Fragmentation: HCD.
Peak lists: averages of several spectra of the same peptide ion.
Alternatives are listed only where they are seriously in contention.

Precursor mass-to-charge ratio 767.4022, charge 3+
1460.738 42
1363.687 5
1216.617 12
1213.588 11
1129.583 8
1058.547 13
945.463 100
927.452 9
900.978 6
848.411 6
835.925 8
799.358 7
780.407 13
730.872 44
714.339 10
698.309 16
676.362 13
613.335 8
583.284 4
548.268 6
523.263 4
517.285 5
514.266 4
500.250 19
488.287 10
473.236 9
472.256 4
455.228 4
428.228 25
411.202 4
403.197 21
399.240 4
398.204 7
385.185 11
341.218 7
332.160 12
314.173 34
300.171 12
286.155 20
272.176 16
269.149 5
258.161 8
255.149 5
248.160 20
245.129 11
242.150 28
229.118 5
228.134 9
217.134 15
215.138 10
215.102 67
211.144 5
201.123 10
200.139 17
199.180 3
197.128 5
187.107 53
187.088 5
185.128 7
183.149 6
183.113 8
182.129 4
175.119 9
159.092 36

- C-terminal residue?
  Lysine (K)

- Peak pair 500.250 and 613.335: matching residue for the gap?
  Here the gap is 113.085, a match for leucine or isoleucine (L/I) with its residue mass of 113.084.

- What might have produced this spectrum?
  1. DVVWLQVPFSALPGDKNADTK | confident, 99%

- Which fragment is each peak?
  y9: 945.463
b2: 215.102
a2: 187.107
y14 2+: 730.872
y14: 1460.738
imm(W): 159.092
b3: 314.173
internal LQ: 242.150
internal WLQ: 428.228
internal PFSA: 403.197
internal VW: 286.155
y2: 248.160
b4: 500.250
internal QV-CO: 200.139
internal WL-CO: 272.176
internal PF-CO: 217.134
y10: 1058.547
y6: 676.362
y15 2+: 780.407
internal WL: 300.171
y12: 1216.617
internal PFS: 332.160
internal PF: 245.129
internal QV: 228.134
y9-H2O: 927.452
y9 2+: 473.236
internal VW-CO: 258.161
y11: 1129.583
y16-NH3 2+: 835.925
b5: 613.335
internal AL: 185.128
internal LQV: 341.218
internal PGDK: 398.204
y5: 548.268
internal LP-CO: 183.149
y8: 848.411
y17 2+: 900.978
internal LP: 211.144
y13: 1363.687
internal VP: 197.128
internal PGDKNA: 583.284
internal VWL: 399.240
a4: 472.256

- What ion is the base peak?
  The peak at m/z 945.463 is assigned to y9, which represents the last 9 residues (PGDKNADTK), charge 1+.

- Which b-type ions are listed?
  b2, b3, b4 and b5.

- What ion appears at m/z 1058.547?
  The ion at m/z 1058.547 is y10, corresponding to the last 10 residues (LPGDKNADTK), charge 1+.